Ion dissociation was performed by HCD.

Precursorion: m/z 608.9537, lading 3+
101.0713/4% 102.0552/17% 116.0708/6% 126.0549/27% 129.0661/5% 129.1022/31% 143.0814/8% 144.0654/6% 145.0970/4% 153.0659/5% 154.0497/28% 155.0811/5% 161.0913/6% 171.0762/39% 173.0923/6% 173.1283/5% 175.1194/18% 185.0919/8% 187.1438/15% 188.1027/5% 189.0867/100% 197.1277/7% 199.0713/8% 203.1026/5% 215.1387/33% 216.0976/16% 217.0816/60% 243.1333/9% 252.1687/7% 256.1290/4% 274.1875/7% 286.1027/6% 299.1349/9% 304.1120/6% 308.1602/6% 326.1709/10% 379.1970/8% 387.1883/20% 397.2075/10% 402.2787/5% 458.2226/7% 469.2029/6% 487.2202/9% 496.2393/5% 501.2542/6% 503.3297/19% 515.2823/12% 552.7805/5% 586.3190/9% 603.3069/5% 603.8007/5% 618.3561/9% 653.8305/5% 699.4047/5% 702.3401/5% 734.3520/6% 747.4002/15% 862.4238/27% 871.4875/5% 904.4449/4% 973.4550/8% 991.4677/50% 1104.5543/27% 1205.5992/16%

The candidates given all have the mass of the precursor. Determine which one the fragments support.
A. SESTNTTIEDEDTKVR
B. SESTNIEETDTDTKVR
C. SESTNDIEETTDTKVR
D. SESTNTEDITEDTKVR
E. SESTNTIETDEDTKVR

(A)

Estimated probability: 99%
Matched peaks:
175.1194: y1
274.1875: y2
402.2787: y3
503.3297: y4
252.1687: y4^2
618.3561: y5
747.4002: y6
862.4238: y7
991.4677: y8
496.2393: y8^2
1104.5543: y9
552.7805: y9^2
1205.5992: y10
603.3069: y10^2
653.8305: y11^2
217.0816: b2
304.1120: b3
973.4550: y8-H2O
702.3401: y12-NH3^2
199.0713: b2-H2O
286.1027: b3-H2O
189.0867: a2
185.0919: int TT-H2O
187.1438: int TI-CO
188.1027: int TN-CO
197.1277: int TI-H2O
203.1026: int TT
215.1387: int TI
216.0976: int TN
243.1333: int IE
102.0552: imm E